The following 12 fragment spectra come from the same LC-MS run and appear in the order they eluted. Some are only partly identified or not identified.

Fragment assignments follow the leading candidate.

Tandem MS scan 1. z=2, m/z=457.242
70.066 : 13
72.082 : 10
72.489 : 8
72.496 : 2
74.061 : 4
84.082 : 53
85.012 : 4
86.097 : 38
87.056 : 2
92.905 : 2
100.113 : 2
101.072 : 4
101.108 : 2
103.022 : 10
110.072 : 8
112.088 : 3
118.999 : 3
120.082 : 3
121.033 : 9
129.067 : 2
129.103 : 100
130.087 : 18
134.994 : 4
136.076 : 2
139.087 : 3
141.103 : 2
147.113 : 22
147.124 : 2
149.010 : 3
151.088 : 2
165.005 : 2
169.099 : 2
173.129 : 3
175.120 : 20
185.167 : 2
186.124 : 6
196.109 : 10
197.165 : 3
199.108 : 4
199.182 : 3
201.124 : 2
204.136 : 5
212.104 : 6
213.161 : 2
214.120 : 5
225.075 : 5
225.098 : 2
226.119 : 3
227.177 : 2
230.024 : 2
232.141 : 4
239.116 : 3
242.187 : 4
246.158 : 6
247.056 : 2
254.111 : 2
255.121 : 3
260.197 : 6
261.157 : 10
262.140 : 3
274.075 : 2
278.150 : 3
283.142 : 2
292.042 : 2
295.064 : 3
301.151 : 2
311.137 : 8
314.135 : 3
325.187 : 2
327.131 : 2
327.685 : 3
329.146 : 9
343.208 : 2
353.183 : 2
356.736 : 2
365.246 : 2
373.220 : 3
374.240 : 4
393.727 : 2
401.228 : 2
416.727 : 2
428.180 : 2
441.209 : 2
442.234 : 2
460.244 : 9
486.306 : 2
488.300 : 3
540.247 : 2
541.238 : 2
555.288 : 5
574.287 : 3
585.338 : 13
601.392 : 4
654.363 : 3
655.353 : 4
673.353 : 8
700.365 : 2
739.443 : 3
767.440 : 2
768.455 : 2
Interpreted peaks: y1+ +K (147.113); y2+ +G (204.136); y3+ +G (261.157); y4+ +I (374.240); y6+ +PN (585.338); y7+ +D (700.365); b2+ +[Formyl]-GK (214.120); b3+ +D (329.146); b5+ +PN (540.247); y1-H2O+ (129.103); y1-NH3+ (130.087); b2-H2O+ (196.109); b3-H2O+ (311.137); a2+ (186.124); a3+ (301.151); internal PNI (325.187); internal DPN (327.131); immonium P (70.066); immonium K-NH3 (84.082); immonium L/I (86.097); immonium N (87.056); immonium K (101.108)
Proposed peptides: {"[Formyl]-GKDPNIGGK": "85%", "something else": "15%"}
Elemental formula: C38H64N12O14 | Theoretical neutral mass: 912.4665 Da | Bond coverage: 6 of 8

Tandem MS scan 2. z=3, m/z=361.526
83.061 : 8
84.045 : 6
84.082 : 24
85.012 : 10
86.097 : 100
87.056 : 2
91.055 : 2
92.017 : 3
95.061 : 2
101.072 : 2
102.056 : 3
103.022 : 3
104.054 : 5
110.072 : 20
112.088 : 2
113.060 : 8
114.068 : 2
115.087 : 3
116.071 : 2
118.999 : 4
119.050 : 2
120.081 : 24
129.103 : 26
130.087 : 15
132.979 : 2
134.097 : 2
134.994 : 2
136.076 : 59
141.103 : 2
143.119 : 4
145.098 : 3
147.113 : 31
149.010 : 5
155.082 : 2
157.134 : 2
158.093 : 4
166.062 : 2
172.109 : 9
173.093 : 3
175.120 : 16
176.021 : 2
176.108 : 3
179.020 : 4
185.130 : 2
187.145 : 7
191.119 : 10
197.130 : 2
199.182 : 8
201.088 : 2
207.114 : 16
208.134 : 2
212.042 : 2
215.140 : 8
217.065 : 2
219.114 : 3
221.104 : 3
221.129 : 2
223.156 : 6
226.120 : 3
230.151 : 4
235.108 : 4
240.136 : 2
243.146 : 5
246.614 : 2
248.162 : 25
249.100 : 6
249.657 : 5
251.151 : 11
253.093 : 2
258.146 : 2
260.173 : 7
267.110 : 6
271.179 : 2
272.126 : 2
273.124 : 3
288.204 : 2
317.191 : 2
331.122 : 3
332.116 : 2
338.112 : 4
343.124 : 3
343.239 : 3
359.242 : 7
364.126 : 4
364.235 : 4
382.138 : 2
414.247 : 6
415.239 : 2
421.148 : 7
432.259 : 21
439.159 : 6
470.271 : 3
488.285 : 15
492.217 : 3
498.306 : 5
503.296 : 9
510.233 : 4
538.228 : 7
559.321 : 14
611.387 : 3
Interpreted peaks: y2+ +AR[Methyl] (260.173); y4+ +AT (432.259); b2+ +EH (267.110); b3+ +D (382.138); b4+ +G (439.159); b5+ +V (538.228); y1-NH3+ (172.109); y2-NH3+ (243.146); y4-H2O+ (414.247); b2-H2O+ (249.100); b3-H2O+ (364.126); b4-H2O+ (421.148); a1+ (102.056); a5+ (510.233); internal DGV (272.126); immonium E-H2O (84.045); immonium L/I (86.097); immonium H (110.072)
Proposed peptides: {"EHDGVIATAR[Methyl]": "30%", "something else": "70%"}

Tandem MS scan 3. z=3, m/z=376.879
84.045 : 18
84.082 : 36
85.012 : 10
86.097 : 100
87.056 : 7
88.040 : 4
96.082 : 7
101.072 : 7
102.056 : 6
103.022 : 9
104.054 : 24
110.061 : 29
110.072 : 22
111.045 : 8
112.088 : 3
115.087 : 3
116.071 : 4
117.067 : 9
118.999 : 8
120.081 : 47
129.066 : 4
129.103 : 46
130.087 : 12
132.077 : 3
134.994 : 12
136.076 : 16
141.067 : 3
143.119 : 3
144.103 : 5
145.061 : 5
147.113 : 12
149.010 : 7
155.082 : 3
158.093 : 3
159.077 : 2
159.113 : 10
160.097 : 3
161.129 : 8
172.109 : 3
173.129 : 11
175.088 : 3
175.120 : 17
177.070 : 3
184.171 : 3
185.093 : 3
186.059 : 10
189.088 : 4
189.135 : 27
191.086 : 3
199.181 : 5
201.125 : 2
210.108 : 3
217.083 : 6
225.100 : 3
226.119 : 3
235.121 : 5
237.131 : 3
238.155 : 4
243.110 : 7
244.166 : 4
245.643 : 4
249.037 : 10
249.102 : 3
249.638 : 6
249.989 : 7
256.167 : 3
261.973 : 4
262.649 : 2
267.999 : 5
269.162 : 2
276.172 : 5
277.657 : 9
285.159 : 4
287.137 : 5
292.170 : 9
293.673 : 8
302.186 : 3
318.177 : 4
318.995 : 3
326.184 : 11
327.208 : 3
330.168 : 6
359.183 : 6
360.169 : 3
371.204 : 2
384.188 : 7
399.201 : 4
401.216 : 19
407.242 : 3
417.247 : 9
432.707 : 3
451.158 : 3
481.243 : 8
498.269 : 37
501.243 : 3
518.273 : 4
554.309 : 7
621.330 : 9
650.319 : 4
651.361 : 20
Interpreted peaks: y1+ +R (175.120); y3+ +PD[Methyl] (401.216); y4+ +P (498.269); y4++ (249.638); y7+++ +NQL (285.159); b2+ +FK (276.172); b4+ +NQ (518.273); y1-NH3+ (158.093); y2-NH3+ (287.137); y3-NH3+ (384.188); y4-NH3+ (481.243); b4-NH3+ (501.243); prec-NH3+++ (371.204); immonium Q-NH3 (84.045); immonium K-NH3 (84.082); immonium L/I (86.097); immonium N (87.056); immonium Q (101.072); immonium R-NH3 (112.088); immonium F (120.081)
Proposed peptides: {"FKNQLPPD[Methyl]R": "55%", "FKNQLPPDR[Methyl]": "35%"}

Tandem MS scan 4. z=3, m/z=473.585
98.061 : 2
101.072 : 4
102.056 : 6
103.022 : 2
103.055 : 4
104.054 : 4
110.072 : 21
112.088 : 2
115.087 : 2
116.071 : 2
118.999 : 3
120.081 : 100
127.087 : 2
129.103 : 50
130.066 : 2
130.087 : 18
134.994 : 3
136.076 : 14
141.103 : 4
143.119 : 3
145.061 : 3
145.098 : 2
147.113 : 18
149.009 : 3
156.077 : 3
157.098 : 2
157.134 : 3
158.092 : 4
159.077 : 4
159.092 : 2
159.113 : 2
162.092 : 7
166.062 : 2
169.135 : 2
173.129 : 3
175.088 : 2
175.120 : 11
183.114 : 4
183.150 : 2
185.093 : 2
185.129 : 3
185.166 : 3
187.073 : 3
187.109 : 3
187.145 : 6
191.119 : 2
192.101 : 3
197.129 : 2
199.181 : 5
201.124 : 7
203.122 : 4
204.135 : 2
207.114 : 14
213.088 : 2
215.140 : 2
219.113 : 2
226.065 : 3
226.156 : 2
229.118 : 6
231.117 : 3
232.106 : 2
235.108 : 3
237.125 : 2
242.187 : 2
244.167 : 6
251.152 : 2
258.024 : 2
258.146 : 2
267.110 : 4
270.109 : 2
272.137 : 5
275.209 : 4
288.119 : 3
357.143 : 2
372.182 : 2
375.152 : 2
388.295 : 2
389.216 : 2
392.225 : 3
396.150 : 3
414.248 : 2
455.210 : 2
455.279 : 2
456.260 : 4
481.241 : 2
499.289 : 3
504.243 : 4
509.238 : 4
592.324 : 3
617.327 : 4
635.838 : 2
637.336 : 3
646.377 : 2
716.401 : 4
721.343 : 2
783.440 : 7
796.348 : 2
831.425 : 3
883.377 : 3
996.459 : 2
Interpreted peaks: y1+ +K (147.113); y2+ +K (275.209); y3+ +L (388.295); y5+ +EE (646.377); y6+ +H (783.440); y6++ (392.225); y8++ +TI (499.289); y10++ +GE (592.324); y11++ +S (635.838); b2+ +FS (235.108); y1-H2O+ (129.103); y1-NH3+ (130.087); a2+ (207.114); internal GET-H2O (270.109); internal GET (288.119); internal SGET (375.152); internal ETIH (481.241); internal IHEE (509.238); immonium E (102.056); immonium H (110.072); immonium F (120.081)
Proposed peptides: {"FSGETIHEELKK with an M+1 precursor": "99%"}
Elemental formula: C63H100N16O21 | Theoretical neutral mass: 1416.7249 Da | Bond coverage: 8 of 11

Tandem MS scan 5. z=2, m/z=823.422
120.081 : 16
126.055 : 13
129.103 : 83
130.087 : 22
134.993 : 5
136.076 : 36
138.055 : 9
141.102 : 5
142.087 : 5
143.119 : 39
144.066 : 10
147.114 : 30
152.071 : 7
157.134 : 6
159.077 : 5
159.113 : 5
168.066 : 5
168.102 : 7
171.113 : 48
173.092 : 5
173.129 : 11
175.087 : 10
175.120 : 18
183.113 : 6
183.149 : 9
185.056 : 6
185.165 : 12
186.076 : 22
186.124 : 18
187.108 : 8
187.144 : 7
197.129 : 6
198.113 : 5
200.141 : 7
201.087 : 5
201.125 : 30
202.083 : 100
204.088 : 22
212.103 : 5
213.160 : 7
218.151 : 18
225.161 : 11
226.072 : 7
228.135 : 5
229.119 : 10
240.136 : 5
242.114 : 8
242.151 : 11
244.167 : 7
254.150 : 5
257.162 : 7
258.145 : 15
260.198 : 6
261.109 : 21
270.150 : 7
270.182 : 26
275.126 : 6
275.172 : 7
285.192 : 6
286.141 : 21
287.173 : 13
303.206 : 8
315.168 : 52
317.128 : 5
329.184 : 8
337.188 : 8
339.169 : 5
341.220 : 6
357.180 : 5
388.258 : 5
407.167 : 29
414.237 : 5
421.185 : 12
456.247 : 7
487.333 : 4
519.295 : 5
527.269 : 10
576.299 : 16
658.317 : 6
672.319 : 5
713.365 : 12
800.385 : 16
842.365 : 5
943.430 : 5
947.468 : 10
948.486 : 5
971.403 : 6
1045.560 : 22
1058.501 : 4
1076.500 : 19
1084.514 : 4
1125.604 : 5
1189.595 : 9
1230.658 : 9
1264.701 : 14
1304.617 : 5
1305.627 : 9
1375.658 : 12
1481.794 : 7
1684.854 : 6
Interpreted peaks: y1+ +K (147.114); y2+ +A (218.151); y6+ (576.299); y7+ +H (713.365); y8+ +S (800.385); y9+ +F (947.468); y10+ +E (1076.500); y11+ +I (1189.595); y12+ +D (1304.617); y13+ +A (1375.658); b2+ +GI (171.113); b3+ +V (270.182); b4+ +A (341.220); b5+ +D (456.247); y1-H2O+ (129.103); y1-NH3+ (130.087); y2-H2O+ (200.141); y2-NH3+ (201.125); y3-H2O+ (329.184); y10-H2O+ (1058.501); a2+ (143.119); internal VAD (286.141); immonium F (120.081); y12+ M+1 (1305.627)
Proposed peptides: {"GIVADIEFSHGATEAK with an M+1 precursor": "99%"}
Elemental formula: C72H113N19O25 | Theoretical neutral mass: 1643.8155 Da | Bond coverage: 11 of 15

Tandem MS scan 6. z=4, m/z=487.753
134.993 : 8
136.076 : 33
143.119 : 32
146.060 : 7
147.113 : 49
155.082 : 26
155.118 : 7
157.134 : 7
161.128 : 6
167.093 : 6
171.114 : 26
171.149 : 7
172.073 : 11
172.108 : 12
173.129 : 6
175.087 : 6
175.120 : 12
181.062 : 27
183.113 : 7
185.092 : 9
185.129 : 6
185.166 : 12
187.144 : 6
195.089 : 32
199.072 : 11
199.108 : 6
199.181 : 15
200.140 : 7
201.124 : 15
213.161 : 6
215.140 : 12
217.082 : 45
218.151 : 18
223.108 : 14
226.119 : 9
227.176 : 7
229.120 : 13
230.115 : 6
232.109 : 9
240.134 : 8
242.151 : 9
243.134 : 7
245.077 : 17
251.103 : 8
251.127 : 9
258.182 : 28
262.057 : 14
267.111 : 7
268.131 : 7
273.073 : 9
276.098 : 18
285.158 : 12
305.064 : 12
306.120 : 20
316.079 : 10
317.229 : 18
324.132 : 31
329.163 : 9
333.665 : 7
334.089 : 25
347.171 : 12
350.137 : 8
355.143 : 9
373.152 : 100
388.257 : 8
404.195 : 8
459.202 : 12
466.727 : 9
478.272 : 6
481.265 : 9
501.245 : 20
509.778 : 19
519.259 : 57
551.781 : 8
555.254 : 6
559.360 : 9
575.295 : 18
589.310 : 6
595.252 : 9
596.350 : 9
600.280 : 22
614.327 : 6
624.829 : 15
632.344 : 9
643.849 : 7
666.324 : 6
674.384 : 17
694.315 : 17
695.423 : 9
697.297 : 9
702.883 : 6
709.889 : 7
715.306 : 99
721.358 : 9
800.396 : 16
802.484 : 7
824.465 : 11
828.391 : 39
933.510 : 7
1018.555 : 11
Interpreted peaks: y1+ +K (147.113); y2+ +A (218.151); y4+ +AV (388.257); y6+ +AH (596.350); y7+ +V (695.423); y8+ +E (824.465); y9++ +H (481.265); y10+ +G (1018.555); y10++ (509.778); y11++ +M (575.295); y12++ +V (624.829); y14++ +AV (709.889); b2+ +DE (245.077); y2-H2O+ (200.140); y2-NH3+ (201.124); a2+ (217.082)
Proposed peptides: {"DENGLAVVMGHEVAHAVAK with an M+1 precursor": "95%"}
Elemental formula: C83H135N25O27S | Theoretical neutral mass: 1945.9680 Da | Bond coverage: 12 of 18

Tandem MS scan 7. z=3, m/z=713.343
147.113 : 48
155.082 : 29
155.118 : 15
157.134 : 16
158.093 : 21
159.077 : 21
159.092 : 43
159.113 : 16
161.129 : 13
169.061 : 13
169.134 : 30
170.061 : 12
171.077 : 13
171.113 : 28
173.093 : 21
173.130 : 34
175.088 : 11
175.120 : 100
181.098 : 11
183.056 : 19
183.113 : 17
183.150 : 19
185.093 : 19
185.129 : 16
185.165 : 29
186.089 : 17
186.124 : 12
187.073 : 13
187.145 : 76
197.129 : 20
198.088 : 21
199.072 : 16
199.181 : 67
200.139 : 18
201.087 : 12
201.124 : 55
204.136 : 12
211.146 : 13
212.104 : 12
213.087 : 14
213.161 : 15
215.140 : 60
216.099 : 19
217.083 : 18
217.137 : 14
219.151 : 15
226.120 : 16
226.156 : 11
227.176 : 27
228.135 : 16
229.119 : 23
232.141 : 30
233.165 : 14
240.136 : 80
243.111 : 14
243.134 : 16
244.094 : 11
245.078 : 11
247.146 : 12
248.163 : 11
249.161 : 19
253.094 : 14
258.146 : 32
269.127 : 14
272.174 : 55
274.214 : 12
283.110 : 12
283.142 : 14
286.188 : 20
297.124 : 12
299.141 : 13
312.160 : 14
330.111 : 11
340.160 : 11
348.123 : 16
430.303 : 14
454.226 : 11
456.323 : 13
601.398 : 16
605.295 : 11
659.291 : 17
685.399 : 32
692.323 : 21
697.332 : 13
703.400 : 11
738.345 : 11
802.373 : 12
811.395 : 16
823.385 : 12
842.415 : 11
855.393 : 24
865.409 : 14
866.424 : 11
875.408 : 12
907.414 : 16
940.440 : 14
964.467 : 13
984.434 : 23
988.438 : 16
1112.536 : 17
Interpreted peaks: y1+ +R (175.120); y5+ (605.295); y6+ +S (692.323); y7+ +Y (855.393); y8+ +E (984.434); y9+ +K (1112.536); y12++ +SFE (738.345); y14++ +GL (823.385); b2+ +QS (216.099); y1-NH3+ (158.093); b2-H2O+ (198.088); b2-NH3+ (199.072); b3-NH3+ (312.160)
Proposed peptides: {"QSLYGLSFEKEYSEETAR with an M+1 precursor": "70%", "Q[Deamidated]SLYGLSFEKEYSEETAR": "15%"}

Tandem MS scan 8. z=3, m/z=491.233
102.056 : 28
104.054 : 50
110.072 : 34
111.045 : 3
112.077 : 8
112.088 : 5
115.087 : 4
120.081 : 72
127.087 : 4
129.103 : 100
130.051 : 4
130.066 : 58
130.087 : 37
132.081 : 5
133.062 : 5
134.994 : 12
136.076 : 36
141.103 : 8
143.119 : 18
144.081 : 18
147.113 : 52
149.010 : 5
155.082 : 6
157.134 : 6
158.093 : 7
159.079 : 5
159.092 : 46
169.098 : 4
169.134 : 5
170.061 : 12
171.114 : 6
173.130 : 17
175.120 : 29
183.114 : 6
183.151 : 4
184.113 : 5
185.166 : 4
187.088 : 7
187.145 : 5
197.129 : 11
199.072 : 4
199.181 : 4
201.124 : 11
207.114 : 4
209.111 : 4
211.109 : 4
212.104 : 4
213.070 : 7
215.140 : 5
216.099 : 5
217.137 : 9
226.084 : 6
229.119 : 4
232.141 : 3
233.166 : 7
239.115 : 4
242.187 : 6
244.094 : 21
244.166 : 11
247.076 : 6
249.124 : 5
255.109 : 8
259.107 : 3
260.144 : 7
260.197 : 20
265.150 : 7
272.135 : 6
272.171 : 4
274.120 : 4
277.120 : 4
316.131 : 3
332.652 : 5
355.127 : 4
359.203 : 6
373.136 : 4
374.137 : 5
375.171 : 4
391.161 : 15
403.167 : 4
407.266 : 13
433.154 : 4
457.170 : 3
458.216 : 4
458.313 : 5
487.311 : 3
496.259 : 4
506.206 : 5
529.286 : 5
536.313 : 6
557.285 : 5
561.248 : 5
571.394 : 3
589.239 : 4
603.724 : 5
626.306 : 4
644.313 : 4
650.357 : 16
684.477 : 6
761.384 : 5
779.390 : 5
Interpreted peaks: y1+ +K (147.113); y2+ +L (260.197); y3+ +F (407.266); y4+ +E (536.313); y5+ +N (650.357); y6+ +E (779.390); b2+ +MK (260.144); b4+ +MD (506.206); y1-H2O+ (129.103); y1-NH3+ (130.087); y2-H2O+ (242.187); y6-H2O+ (761.384); b3-H2O++ (187.088); internal ENE-H2O (355.127); internal ENE (373.136); internal KMD (375.171); internal NEF (391.161); internal MDW (433.154); internal KMDW (561.248); immonium E (102.056); immonium M (104.054); immonium F (120.081); immonium W (159.092)
Proposed peptides: {"MKMDWENEFLK with an M+1 precursor": "99%"}
Elemental formula: C66H99N15O19S2 | Theoretical neutral mass: 1469.6683 Da | Bond coverage: 8 of 10

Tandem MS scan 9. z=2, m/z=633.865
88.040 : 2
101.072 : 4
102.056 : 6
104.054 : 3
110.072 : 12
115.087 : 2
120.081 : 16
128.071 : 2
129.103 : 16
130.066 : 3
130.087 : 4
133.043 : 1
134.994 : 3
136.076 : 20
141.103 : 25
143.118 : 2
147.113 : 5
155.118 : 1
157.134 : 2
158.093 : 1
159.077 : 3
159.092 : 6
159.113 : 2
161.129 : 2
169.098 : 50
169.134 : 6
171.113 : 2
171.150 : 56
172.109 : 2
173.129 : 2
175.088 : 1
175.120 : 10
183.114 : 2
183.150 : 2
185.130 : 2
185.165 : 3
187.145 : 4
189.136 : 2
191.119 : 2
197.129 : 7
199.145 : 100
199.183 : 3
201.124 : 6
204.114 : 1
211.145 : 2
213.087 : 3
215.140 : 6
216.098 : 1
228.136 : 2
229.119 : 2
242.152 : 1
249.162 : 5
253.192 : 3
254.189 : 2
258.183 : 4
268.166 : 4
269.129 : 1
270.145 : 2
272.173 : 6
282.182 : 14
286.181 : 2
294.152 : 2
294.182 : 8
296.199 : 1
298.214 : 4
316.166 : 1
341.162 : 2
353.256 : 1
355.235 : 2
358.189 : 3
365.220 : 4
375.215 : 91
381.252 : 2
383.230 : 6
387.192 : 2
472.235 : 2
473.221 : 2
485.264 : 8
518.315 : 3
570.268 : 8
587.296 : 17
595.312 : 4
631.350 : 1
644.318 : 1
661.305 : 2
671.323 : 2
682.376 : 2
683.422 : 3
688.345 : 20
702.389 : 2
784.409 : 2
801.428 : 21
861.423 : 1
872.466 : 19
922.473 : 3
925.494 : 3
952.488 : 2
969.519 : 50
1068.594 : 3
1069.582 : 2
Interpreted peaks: y1+ +R[Methyl] (189.136); y2+ +W (375.215); y4+ +PD (587.296); y5+ +T (688.345); y6+ +I (801.428); y7+ +A (872.466); y8+ +P (969.519); y8++ (485.264); y9+ +V (1068.594); b2+ +VV (199.145); b3+ +V (298.214); y1-NH3+ (172.109); y2-NH3+ (358.189); y3-H2O+ (472.235); y3-NH3+ (473.221); y4-NH3+ (570.268); y5-NH3+ (671.323); y6-NH3+ (784.409); y8-NH3+ (952.488); a2+ (171.150); internal PA-CO (141.103); internal AI-CO (157.134); internal PA (169.098); internal VP-CO (169.134); internal AI (185.130); internal IT-CO (187.145); internal VP (197.129); internal PD (213.087); internal IT (215.140); internal VPA (268.166); internal PAI (282.182); internal VVP (296.199); internal VPAI (381.252); internal PAIT (383.230); internal PAITPD (595.312); immonium D (88.040); immonium W (159.092)
Proposed peptides: {"VVVPAITPDWR[Methyl]": "85%", "something else": "15%"}
Elemental formula: C60H95N15O15 | Theoretical neutral mass: 1265.7132 Da | Bond coverage: 8 of 10

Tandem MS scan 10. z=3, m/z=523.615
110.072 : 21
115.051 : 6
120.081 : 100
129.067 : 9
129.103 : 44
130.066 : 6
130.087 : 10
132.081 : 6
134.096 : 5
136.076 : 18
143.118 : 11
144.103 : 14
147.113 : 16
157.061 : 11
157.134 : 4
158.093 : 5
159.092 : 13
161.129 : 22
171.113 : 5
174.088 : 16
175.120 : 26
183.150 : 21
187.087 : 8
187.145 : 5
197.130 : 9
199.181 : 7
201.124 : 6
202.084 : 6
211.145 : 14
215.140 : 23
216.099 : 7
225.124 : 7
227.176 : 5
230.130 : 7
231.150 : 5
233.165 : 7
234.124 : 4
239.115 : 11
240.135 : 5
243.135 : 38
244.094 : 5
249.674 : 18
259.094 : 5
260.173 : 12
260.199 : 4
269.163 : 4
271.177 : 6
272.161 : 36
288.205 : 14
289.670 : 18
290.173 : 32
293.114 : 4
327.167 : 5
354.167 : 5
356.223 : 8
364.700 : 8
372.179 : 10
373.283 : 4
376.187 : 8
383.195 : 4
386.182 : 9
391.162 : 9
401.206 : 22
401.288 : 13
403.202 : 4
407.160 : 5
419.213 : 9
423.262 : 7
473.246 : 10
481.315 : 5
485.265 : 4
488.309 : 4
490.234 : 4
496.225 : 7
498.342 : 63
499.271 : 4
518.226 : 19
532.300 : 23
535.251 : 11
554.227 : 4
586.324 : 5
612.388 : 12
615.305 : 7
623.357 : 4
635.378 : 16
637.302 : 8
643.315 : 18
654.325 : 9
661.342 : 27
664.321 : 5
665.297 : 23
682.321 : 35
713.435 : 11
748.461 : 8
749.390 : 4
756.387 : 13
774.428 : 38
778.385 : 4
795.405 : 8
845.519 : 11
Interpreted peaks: y1+ +K (147.113); y2+ +E[Methyl] (290.173); y3+ +E (419.213); y4+ +L (532.300); y5+ +E (661.342); y6+ +I (774.428); b4+ (535.251); b5+ +F (682.321); b6+ +I (795.405); y1-H2O+ (129.103); y1-NH3+ (130.087); y2-H2O+ (272.161); y3-H2O+ (401.206); b3-H2O+ (403.202); b4-NH3+ (518.226); b5-NH3+ (665.297); b6-NH3+ (778.385); a5+ (654.325); internal ELE-H2O (354.167); internal ELE (372.179); internal ENF (391.162); internal YEN (407.160); internal IELE (485.265); internal YENF (554.227); immonium F (120.081); immonium Y (136.076)
Proposed peptides: {"KYENFIIELEE[Methyl]K": "65%", "KYENFIIELEEK[Methyl]": "25%"}

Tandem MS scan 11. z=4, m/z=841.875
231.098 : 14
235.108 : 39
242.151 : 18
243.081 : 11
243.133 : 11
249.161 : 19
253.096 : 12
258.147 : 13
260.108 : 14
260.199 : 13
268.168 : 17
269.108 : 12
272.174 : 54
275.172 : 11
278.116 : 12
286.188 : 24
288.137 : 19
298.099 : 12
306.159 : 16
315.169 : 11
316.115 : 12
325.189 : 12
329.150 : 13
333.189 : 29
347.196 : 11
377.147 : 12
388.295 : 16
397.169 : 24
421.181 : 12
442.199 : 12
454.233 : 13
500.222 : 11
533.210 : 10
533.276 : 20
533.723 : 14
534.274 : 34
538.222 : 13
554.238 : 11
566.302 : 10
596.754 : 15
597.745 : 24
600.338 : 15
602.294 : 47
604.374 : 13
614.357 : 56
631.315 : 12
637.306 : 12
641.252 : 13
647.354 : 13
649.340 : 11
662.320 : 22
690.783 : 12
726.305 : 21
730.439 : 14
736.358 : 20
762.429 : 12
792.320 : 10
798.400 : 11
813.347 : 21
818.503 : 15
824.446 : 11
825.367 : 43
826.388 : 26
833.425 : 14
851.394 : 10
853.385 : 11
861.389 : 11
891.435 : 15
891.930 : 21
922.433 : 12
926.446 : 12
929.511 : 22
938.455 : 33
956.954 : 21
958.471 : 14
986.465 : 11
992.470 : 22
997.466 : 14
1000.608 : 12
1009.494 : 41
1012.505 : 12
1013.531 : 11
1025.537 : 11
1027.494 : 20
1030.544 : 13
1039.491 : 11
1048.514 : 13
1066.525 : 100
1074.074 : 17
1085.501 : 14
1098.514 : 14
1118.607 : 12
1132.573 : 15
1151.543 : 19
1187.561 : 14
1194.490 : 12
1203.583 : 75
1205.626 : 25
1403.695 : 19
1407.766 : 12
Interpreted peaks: y3+ +SAR (333.189); y5+ +AE (533.276); y6+ +E (662.320); y7+ +Y (825.367); y8+ +L (938.455); y9+ +A (1009.494); y10+ +G (1066.525); y11+ +H (1203.583); y11++ (602.294); y13+ +SI (1403.695); y16++ +YNT (891.435); y17++ +M (956.954); y18++ +A (992.470); y19++ +W (1085.501); b2+ +VC[Carbamidomethyl] (260.108); b3+ +H (397.169); b7+ (813.347); b9++ +HD (533.210); b10+ +E (1194.490); b10++ (597.745); b11++ +W (690.783); b12++ +A (726.305); y10-H2O+ (1048.514); internal GAL (242.151); y16++ M+1 (891.930)
Proposed peptides: {"VC[Carbamidomethyl]HMGIDHDEWAMYNTSIHGALYEAESAR with an M+1 precursor": "99%"}
Elemental formula: C144H211N41O47S3 | Theoretical neutral mass: 3362.4543 Da | Bond coverage: 17 of 28

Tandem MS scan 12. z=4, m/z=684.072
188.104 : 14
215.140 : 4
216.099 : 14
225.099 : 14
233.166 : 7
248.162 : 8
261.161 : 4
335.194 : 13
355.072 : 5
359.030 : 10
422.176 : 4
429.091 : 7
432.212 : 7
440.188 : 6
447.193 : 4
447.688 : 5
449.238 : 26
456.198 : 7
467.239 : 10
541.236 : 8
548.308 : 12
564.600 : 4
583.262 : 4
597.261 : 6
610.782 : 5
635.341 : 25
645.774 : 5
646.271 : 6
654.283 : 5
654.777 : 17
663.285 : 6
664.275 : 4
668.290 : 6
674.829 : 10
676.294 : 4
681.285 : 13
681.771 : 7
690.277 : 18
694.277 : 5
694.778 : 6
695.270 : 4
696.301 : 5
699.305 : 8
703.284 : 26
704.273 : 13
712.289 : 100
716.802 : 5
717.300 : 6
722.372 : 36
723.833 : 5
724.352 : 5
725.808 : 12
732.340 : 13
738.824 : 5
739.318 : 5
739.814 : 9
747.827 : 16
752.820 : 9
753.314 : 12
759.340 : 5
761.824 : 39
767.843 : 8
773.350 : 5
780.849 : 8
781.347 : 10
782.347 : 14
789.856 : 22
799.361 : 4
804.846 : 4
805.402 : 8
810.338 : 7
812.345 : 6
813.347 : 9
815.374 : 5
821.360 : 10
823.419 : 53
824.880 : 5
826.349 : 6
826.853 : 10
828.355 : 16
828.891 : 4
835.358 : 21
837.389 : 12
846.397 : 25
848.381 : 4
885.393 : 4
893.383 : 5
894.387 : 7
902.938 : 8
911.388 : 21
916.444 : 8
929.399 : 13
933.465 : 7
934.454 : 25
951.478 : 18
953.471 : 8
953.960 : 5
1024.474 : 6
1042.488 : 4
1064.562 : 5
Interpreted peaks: y2+ +TK (248.162); y3+ +S (335.194); y4+ +N (449.238); y5+ +V (548.308); y6+ +S (635.341); y7+ +S (722.372); y8+ +T (823.419); y9+ +Q (951.478); y10+ +I (1064.562); y13++ +D[Cation:Ca]VF (732.340); y14++ +D (789.856); y15++ +L (846.397); y16++ +L (902.938); y17++ +T (953.471); b2+ +NT (216.099); b4+ +SH (440.188); b5+ +T (541.236); b7+ +GT (699.305); b8+ +E (828.355); b9+ +T (929.399); b10+ +L (1042.488); b13++ +LDD[Cation:Ca] (712.289); b14++ +V (761.824); b15++ +F (835.358); y4-NH3+ (432.212); y8-H2O+ (805.402); y9-H2O+ (933.465); y9-NH3+ (934.454); y9-H2O++ (467.239); y13-NH3++ (723.833); y14-H2O++ (780.849); y14-NH3++ (781.347); y15-H2O++ (837.389); b4-H2O+ (422.176); b8-H2O+ (810.338); b9-H2O+ (911.388); b9-H2O++ (456.198); b10-H2O+ (1024.474); b13-H2O++ (703.284); b14-H2O++ (752.820); b14-NH3++ (753.314); b15-H2O++ (826.349); a2+ (188.104); internal TL (215.140); internal SH (225.099); internal FI-CO (233.166); internal FI (261.161); b15-H2O++ M+1 (826.853)
Proposed peptides: {"NTSHTGTETLLDDVFIQTSSVNSTK with a calcium ion in place of two protons (+37.947 Da) (unlocalised)": "90%"}

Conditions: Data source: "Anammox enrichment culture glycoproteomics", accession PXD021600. The study covers Candidatus Kuenenia stuttgartensis and Candidatus Brocadia sapporoensis. Experimental condition: material: enrichment culture biomass. Proteins were cut into peptides with trypsin. Precursors were fragmented using HCD; instrument: Q Exactive.